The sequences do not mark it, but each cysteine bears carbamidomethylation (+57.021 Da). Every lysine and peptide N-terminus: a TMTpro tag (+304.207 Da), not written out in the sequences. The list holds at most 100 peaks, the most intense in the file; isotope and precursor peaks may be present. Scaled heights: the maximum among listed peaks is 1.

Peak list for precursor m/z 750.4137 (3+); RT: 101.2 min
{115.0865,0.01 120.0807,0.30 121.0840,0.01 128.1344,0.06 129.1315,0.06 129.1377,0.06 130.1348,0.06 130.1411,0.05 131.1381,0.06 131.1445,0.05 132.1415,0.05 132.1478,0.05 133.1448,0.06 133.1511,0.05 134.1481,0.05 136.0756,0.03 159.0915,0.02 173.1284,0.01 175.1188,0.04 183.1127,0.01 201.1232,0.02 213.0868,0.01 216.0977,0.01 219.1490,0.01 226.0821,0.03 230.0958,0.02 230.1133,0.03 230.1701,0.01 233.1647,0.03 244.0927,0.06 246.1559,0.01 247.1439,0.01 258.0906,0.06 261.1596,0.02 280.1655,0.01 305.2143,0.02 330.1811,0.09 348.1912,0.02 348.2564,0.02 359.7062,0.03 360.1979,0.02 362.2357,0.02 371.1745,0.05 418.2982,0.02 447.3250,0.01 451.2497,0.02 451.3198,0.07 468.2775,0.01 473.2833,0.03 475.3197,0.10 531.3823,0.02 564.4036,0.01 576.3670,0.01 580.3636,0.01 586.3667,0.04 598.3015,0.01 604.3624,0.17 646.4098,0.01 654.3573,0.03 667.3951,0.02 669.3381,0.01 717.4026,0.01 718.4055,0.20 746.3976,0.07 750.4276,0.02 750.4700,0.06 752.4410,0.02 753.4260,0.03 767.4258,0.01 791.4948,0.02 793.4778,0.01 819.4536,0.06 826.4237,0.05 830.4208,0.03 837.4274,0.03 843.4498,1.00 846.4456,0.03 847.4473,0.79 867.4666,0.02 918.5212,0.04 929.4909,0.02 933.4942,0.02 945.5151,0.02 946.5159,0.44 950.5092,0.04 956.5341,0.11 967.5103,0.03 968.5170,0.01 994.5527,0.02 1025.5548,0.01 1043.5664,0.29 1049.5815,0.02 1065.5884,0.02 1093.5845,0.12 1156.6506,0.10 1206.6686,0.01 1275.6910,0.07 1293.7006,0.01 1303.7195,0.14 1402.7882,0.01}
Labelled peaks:
175.1188  y1
246.1559  y2
360.1979  y3
473.2833  y4
586.3667  y5
746.3976  y6
843.4498  y7
956.5341  y8
1043.5664  y9
1156.6506  y10
1303.7195  y11
1402.7882  y12
362.2357  b1
475.3197  b2
604.3624  b3
718.4055  b4
847.4473  b5
946.5159  b6
1093.5845  b7
1206.6686  b8
1293.7006  b9
826.4237  y7-17
1025.5548  y9-18
830.4208  b5-17
929.4909  b6-17
1275.6910  b9-18
447.3250  a2
576.3670  a3
819.4536  a5
918.5212  a6
1065.5884  a7
173.1284  LS-28 internal
183.1127  LS-18 internal
201.1232  LS internal
216.0977  EN-28 internal
219.1490  VF-28 internal
226.0821  EN-18 internal
230.0958  PC-28 internal
233.1647  FL-28 internal
244.0927  EN internal
247.1439  VF internal
258.0906  PC internal
261.1596  FL internal
330.1811  FLS-18 internal
348.1912  FLS internal
371.1745  LPC internal
598.3015  PCILN internal
669.3381  PCILNA internal
120.0807  imm F
305.2143  intact tag
128.1344  tag reporter
129.1315  tag reporter
129.1377  tag reporter
130.1348  tag reporter
130.1411  tag reporter
131.1381  tag reporter
131.1445  tag reporter
132.1415  tag reporter
132.1478  tag reporter
133.1448  tag reporter
133.1511  tag reporter
134.1481  tag reporter
121.0840  imm F 13C
Best candidate: GIENEVFLSLPCILNAR
Chance of being right: 0.99
Mods: only the fixed ones | Calculated mass: 2248.2210 Da | Precursor mass error: -0.8 ppm | Cleavages seen: 16 of 16 | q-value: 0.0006 | Protein match: L-lactate dehydrogenase B chain (Ldhb, P42123) | Measured neutral mass: 2248.219 Da | Termini: one end was not made by the enzyme

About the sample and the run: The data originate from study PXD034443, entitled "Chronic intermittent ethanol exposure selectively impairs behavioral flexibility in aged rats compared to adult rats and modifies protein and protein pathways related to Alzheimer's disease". Sample from Rattus norvegicus. The sample: material: hippocampus; time: aged (70 weeks old at start); tmt mix: ethanol gavage and water gavage rats; fraction: 11. For digestion, trypsin was used. Acquisition was done on Q Exactive HF.